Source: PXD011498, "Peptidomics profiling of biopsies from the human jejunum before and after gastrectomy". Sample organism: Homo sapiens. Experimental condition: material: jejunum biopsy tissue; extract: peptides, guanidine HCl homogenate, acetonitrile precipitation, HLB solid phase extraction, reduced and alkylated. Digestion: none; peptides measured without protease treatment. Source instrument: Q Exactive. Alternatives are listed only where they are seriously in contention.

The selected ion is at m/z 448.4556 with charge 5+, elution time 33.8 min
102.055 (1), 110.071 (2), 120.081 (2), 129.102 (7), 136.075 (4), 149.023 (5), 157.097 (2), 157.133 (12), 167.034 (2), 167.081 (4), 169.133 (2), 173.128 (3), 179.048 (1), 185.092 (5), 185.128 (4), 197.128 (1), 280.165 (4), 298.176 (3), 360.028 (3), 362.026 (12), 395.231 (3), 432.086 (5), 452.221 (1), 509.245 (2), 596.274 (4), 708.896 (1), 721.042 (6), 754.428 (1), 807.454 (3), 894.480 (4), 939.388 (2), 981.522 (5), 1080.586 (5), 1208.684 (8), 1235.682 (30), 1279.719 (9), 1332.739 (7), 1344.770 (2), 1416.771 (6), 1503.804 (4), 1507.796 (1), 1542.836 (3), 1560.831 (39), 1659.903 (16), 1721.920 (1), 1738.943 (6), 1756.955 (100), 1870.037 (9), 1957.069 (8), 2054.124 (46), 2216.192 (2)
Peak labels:
807.454 → y7
981.522 → y9 +SS
1080.586 → y10 +V
1208.684 → y11 +K
1279.719 → y12 +A
1416.771 → y13 +H
708.896 → y13++
1503.804 → y14 +S
1560.831 → y15 +G
1659.903 → y16 +V
1756.955 → y17 +P
1870.037 → y18 +L
1957.069 → y19 +S
2054.124 → y20 +P
185.128 → b2 +AL
1344.770 → b14
1738.943 → y17-H2O
157.133 → a2
129.102 → internal VG-CO
157.097 → internal VG
167.081 → internal PS-H2O
169.133 → internal PV-CO
185.092 → internal PS
197.128 → internal PV
280.165 → internal LPS-H2O
298.176 → internal LPS
395.231 → internal PSLP
110.071 → imm. H
Candidate peptides: {"ALPSLPVGSHAKVSSPQPRGPR": "99%"}
Modifications: none
Elemental formula: C98H164N32O28
Mass error: +1.0 ppm
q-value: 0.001
Protein: Gastric inhibitory polypeptide (GIP, P09681)
Location: 30-51
Order taken from the database: A1-L2, P16-R22